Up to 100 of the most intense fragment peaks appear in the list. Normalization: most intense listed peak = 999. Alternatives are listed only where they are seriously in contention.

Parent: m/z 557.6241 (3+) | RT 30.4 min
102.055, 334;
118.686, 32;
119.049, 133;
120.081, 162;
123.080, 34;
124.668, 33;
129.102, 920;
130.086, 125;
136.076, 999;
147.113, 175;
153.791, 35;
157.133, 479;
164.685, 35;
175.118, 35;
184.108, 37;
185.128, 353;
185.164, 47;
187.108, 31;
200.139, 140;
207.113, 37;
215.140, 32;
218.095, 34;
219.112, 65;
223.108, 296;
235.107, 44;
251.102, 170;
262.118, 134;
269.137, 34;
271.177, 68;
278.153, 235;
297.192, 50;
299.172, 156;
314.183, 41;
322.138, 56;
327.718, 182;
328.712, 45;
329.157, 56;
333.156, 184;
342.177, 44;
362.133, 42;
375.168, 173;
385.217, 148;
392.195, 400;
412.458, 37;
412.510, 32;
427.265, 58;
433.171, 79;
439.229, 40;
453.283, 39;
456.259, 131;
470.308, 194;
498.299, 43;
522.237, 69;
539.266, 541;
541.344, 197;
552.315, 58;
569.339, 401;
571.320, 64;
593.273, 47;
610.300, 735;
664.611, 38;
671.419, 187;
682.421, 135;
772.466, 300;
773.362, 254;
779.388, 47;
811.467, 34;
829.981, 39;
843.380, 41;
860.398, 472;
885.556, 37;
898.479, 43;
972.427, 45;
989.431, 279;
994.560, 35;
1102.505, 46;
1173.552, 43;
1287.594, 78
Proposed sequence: IAAKNALESYAFNMK
Estimated probability: 0.99
PTMs: none
Molecular formula: C75H119N19O22S
Precursor mass error: +0.4 ppm
From protein: Heat shock 70 kDa protein 1-like (HSPA1L, P34931)
Location: 538-552
Protein's organism: Homo sapiens
Stretches of unproven order: A3-K4
Annotation:
- 102.06: imm(E)
- 120.08: imm(F)
- 129.10: y1-H2O
- 130.09: y1-NH3
- 136.08: imm(Y)
- 147.11: y1
- 157.13: a2
- 185.13: b2
- 200.14: internal-AK
- 207.11: internal-YA-CO
- 219.11: internal-AF
- 223.11: internal-SY-CO
- 235.11: internal-YA
- 251.10: internal-SY
- 262.12: internal-FN
- 271.18: internal-AAK
- 278.15: y2
- 299.17: internal-NAL
- 314.18: internal-AKN
- 322.14: internal-SYA
- 333.16: internal-AFN
- 375.17: y3-NH3
- 385.22: internal-AAKN
- 392.20: y3
- 427.27: internal-KNAL
- 470.31: a5
- 498.30: b5
- 522.24: y4-NH3
- 539.27: y4
- 541.34: a6
- 552.32: b6-NH3
- 569.34: b6
- 593.27: y5-NH3
- 610.30: y5
- 682.42: b7
- 773.36: y6
- 779.39: y14^2
- 811.47: b8
- 843.38: y7-NH3
- 860.40: y7
- 989.43: y8
- 1102.51: y9
- 1173.55: y10
- 1287.59: y11

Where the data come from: Sample: Homo sapiens. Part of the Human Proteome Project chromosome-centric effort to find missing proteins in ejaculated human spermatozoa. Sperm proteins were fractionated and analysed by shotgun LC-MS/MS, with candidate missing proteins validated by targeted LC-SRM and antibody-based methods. Conditions of this sample: material: ejaculated spermatozoa. The protein sample was treated with trypsin for digestion. Acquired with HCD fragmentation.